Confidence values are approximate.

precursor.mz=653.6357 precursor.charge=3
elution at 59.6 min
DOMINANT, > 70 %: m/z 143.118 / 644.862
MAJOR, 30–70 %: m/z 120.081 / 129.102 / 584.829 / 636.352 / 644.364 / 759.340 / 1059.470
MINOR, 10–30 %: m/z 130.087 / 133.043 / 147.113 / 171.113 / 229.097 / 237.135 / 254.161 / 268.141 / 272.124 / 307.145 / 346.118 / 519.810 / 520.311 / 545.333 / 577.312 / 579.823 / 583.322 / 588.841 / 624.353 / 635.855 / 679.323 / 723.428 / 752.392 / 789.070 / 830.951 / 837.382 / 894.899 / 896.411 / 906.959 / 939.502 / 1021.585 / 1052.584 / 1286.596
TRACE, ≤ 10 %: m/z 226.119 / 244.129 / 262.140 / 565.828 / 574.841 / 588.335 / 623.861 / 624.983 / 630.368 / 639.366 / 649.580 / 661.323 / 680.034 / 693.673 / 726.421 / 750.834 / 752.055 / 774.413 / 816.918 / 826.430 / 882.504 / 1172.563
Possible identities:
1) GLDGVC(+57.02)ANIYNC(+57.02)RSTMK, probability 99%
Elemental formula: C79H131N25O27S3 | Share of listed intensity explained: 36% | Cleavages seen: 9 of 16
What each peak is:
143.118 a2
759.340 y12²⁺
1059.470 y8
129.102 y1-H2O
147.113 y1
171.113 b2
133.043 imm C(cam)
130.087 y1-NH3
896.411 y7
1286.596 y10
894.899 y15²⁺
679.323 y11²⁺
837.382 y14²⁺
346.118 internal C(+57.02)AN
272.124 internal DGV
1172.563 y9
750.834 y12-NH3²⁺

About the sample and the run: The sample originates from Trichoplusia ni. Complexes overexpressed in High Five cells, purified by HisTrap and size-exclusion chromatography; in-solution urea denaturation, DTT/IAA, digestion with trypsin, LysC or AspN (semi-specific N-terminal search); Orbitrap Exploris 480. enzyme=trypsin. Setup: Orbitrap Exploris 480, HCD.